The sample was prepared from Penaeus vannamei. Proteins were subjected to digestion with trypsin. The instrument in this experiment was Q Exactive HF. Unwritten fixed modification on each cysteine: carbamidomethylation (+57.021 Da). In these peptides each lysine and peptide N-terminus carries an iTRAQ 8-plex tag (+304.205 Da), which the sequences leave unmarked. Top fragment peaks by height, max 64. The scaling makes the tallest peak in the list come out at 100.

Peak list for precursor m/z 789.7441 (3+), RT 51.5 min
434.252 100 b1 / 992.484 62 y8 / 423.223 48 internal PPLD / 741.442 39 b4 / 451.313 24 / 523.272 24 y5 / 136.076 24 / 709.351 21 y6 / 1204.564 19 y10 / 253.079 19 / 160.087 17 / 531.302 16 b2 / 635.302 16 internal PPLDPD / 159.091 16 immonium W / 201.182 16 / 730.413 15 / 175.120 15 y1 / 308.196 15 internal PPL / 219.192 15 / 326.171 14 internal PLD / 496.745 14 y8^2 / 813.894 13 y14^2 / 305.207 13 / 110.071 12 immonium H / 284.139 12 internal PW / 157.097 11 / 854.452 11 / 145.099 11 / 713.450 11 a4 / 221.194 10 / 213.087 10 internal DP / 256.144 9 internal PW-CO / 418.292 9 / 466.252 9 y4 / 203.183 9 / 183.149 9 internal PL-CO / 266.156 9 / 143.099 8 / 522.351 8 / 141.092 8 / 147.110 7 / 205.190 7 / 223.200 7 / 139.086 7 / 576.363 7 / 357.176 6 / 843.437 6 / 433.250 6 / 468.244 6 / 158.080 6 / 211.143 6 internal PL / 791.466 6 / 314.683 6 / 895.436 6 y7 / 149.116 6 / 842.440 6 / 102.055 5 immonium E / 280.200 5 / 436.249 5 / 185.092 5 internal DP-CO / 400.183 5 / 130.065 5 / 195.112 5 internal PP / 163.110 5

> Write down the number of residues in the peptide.
Its length is 18 residues.

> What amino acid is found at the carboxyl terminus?
Arginine [R].

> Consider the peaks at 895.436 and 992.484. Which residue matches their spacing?
A residue mass of 97.053, that of proline (P), matches the observed gap of 97.048.

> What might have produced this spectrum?
EPPLPPLDPDPWWGPGHR (prob. 0.99)